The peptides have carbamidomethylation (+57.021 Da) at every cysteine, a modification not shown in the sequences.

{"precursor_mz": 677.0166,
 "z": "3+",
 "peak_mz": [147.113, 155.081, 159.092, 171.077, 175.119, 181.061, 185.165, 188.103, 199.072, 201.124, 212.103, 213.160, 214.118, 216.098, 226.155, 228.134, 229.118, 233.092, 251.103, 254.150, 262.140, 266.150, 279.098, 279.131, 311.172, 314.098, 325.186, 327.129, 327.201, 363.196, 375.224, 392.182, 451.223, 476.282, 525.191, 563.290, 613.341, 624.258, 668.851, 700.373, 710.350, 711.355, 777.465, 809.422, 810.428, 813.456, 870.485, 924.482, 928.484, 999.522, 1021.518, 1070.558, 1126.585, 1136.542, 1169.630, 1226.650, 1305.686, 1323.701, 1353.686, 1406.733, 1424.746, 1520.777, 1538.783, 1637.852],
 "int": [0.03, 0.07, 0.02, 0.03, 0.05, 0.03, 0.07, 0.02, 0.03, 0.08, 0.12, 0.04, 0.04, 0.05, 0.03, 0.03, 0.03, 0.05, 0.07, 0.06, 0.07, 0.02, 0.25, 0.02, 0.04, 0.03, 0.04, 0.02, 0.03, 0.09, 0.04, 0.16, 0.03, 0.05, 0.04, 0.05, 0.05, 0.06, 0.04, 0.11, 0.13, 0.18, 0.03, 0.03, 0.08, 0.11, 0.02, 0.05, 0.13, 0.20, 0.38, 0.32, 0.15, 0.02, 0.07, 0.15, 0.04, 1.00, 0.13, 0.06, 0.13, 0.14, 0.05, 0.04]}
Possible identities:
* YDIVNTPGVAADLSHISTR | 99%
Modified residues: none | Precursor mass error: +0.2 ppm | Intensity explained: 68% | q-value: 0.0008 | Protein match: Malate dehydrogenase (NEMVEDRAFT_v1g248519, A7T1J0) | Protein positions: 61-79 | Protein's organism: Nematostella vectensis | Observed mass: 2028.028 Da
Fragment ions:
| m/z | ion |
|---|---|
| 155.081 | internal PG |
| 175.119 | y(1) |
| 185.165 | internal IV-CO |
| 188.103 | internal NT-CO |
| 201.124 | internal LS |
| 213.160 | internal IV |
| 214.118 | internal VN |
| 216.098 | internal NT |
| 228.134 | internal GVA |
| 229.118 | internal DI |
| 251.103 | a(2) |
| 254.150 | internal PGV |
| 279.098 | b(2) |
| 325.186 | internal PGVA |
| 327.201 | internal IVN |
| 363.196 | y(3) |
| 392.182 | b(3) |
| 476.282 | y(4) |
| 613.341 | y(5) |
| 700.373 | y(6) |
| 810.428 | y(16)-H2O 2+ |
| 813.456 | y(7) |
| 924.482 | y(18)-H2O 2+ |
| 928.484 | y(8) |
| 999.522 | y(9) |
| 1070.558 | y(10) |
| 1169.630 | y(11) |
| 1226.650 | y(12) |
| 1305.686 | y(13)-H2O |
| 1323.701 | y(13) |
| 1406.733 | y(14)-H2O |
| 1424.746 | y(14) |
| 1520.777 | y(15)-H2O |
| 1538.783 | y(15) |
| 1637.852 | y(16) |

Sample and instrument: Sample origin: Nematostella vectensis. Proteolysis was carried out with trypsin. The mass spectrometer used for acquisition was Q Exactive. Fragment peaks have been charge-reduced to 1+ wherever their charge could be determined.